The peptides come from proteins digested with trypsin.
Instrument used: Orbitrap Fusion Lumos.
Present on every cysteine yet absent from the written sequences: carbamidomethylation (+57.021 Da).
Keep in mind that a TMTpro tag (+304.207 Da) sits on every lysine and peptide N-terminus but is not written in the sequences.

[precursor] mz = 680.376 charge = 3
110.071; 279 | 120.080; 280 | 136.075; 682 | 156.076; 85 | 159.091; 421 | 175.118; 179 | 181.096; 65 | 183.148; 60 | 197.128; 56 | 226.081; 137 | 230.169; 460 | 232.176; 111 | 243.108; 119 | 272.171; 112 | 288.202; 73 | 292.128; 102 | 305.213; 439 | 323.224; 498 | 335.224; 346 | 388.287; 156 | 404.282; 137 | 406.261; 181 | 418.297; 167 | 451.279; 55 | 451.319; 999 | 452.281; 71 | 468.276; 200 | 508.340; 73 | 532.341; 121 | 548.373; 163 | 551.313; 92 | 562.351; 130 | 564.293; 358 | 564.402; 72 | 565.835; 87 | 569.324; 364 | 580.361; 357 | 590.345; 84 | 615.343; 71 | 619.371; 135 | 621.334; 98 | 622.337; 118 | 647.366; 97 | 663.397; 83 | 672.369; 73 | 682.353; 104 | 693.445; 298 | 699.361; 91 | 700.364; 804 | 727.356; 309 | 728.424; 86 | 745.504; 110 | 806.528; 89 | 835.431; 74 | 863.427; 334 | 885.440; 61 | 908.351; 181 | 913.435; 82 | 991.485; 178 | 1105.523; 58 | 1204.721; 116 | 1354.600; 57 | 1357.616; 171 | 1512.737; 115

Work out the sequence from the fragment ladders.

The neutral mass calculated from the precursor m/z 680.376 and charge 3+ is 2038.106 Da.

y ions in order from the C-terminus, measured from water plus a proton (19.018):
y1 451.319: +432.301 = K(+304.21)
y2 580.361: +129.042 = E
y3 693.445: +113.084 = L/I
y4 806.528: +113.083 = L/I
Spacing between the final y ion and MH+: 1232.59 = an open gap

b series from the N-terminal end, starting value H+ (1.007):
b1 468.276: +467.269 = Y with the terminal +304.21
b2 569.324: +101.048 = T
b3 700.364: +131.040 = M
b4 863.427: +163.063 = Y
b5 991.485: +128.058 = Q
b6 1105.523: +114.038 = N

Across the two ladders, b 1105.523 to the complement of y 806.528: 128.07 = Q

It matches YTMYQNQLLEK, which is 2038.105 Da by calculation. These steps cannot tell L from I.

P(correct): 0.99
Marked peaks: 451.319 y1 +K; 580.361 y2 +E; 693.445 y3 +L; 806.528 y4 +L; 468.276 b1 +Y; 569.324 b2 +T; 700.364 b3 +M; 863.427 b4 +Y; 991.485 b5 +Q; 1105.523 b6 +N; 562.351 y2-18; 551.313 b2-18; 682.353 b3-18; 672.369 a3; 835.431 a4; 136.075 imm Y; 305.213 whole tag